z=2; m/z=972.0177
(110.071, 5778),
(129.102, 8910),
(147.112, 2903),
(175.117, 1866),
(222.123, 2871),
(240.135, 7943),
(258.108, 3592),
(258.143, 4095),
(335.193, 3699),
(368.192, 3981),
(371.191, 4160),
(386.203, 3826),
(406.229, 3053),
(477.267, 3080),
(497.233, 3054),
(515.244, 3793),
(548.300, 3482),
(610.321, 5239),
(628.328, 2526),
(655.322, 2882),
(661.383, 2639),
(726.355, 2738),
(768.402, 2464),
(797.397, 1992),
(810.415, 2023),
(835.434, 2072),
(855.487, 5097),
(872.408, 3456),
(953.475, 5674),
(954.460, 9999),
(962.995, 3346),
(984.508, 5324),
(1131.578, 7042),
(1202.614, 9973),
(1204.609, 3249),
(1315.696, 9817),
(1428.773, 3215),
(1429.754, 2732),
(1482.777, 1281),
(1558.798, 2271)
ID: EKQEILAFEGHLAAASTK (very high, 99%)
Modified residues: none | Matched intensity: 66% | Bonds covered: 13 of 17 | Taxon: Homo sapiens | Order not fixed by the main ion series: E1-K2, E9-H11, S16-T17
Interpreted peaks: 1202.614 is y12, 1315.696 is y13, 129.102 is y1-H2O, 240.135 is b2-H2O, 1131.578 is y11, 110.071 is H immonium, 984.508 is y10, 610.321 is b5-H2O, 371.191 is int. QEI, 258.143 is b2, 368.192 is b3-H2O, 386.203 is b3, 515.244 is b4, 335.193 is y3, 258.108 is int. QE, 548.300 is y6, 1428.773 is y14, 477.267 is y5, 497.233 is b4-H2O, 406.229 is y4, 147.112 is y1, 661.383 is y7, 628.328 is b5

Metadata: In terms of species, the sample is from Homo sapiens. Sample details: run type: fraction series; strain: HCCLM3; material: cells; health: hepatocellular carcinoma; method: Q Exactive, data-dependent LC-MS/MS. MS/MS fragmentation: HCD.